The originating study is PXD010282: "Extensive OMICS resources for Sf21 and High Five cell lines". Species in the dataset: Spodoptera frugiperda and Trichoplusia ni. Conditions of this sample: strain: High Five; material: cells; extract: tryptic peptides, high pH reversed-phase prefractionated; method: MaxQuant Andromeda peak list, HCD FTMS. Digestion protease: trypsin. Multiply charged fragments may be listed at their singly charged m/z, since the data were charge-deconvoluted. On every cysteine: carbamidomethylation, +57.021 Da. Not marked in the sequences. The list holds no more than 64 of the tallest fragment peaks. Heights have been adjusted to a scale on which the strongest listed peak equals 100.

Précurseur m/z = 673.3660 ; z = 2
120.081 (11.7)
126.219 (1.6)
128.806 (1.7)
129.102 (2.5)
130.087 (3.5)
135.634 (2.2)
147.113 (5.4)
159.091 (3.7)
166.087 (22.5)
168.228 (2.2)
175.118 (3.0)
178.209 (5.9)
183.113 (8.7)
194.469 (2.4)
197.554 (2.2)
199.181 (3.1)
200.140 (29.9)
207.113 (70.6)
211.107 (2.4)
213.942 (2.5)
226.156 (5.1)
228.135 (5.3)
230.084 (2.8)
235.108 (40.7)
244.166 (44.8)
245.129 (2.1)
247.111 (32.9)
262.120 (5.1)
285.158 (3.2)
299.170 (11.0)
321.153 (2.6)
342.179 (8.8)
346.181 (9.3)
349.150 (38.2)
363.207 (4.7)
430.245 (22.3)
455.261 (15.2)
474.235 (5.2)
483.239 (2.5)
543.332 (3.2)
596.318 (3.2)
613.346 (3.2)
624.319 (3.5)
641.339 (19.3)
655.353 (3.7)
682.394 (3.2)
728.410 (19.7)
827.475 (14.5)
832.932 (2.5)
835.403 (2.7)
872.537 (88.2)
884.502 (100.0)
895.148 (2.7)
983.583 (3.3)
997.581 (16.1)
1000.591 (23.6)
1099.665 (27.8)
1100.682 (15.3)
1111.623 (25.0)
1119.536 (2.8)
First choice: SFNIGVNALWPK 99%
Mass error: -1.2 ppm; Backbone bonds with an ion: 9 of 11; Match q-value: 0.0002; Species: Trichoplusia ni; Measured neutral mass: 1344.717 Da; Order not shown by the fragments: S1-F2, N7-A8
Fragment annotation:
120.081 (11.7) = imm F
126.219 (1.6) = n/a
128.806 (1.7) = n/a
129.102 (2.5) = y1-H2O
130.087 (3.5) = y1-NH3
135.634 (2.2) = n/a
147.113 (5.4) = y1
159.091 (3.7) = imm W
166.087 (22.5) = n/a
168.228 (2.2) = n/a
175.118 (3.0) = n/a
178.209 (5.9) = n/a
183.113 (8.7) = n/a
194.469 (2.4) = n/a
197.554 (2.2) = n/a
199.181 (3.1) = n/a
200.140 (29.9) = int(NI-CO)
207.113 (70.6) = a2
211.107 (2.4) = n/a
213.942 (2.5) = n/a
226.156 (5.1) = y2-H2O
228.135 (5.3) = int(NI)
230.084 (2.8) = n/a
235.108 (40.7) = b2
244.166 (44.8) = y2
245.129 (2.1) = n/a
247.111 (32.9) = n/a
262.120 (5.1) = int(FN)
285.158 (3.2) = int(NIG)
299.170 (11.0) = int(NAL)
321.153 (2.6) = a3
342.179 (8.8) = int(GVNA)
346.181 (9.3) = n/a
349.150 (38.2) = b3
363.207 (4.7) = n/a
430.245 (22.3) = y3
455.261 (15.2) = n/a
474.235 (5.2) = n/a
483.239 (2.5) = n/a
543.332 (3.2) = y4
596.318 (3.2) = n/a
613.346 (3.2) = n/a
624.319 (3.5) = n/a
641.339 (19.3) = n/a
655.353 (3.7) = n/a
682.394 (3.2) = n/a
728.410 (19.7) = y6
827.475 (14.5) = y7
832.932 (2.5) = n/a
835.403 (2.7) = n/a
872.537 (88.2) = n/a
884.502 (100.0) = y8
895.148 (2.7) = n/a
983.583 (3.3) = n/a
997.581 (16.1) = y9
1000.591 (23.6) = n/a
1099.665 (27.8) = n/a
1100.682 (15.3) = n/a
1111.623 (25.0) = y10
1119.536 (2.8) = n/a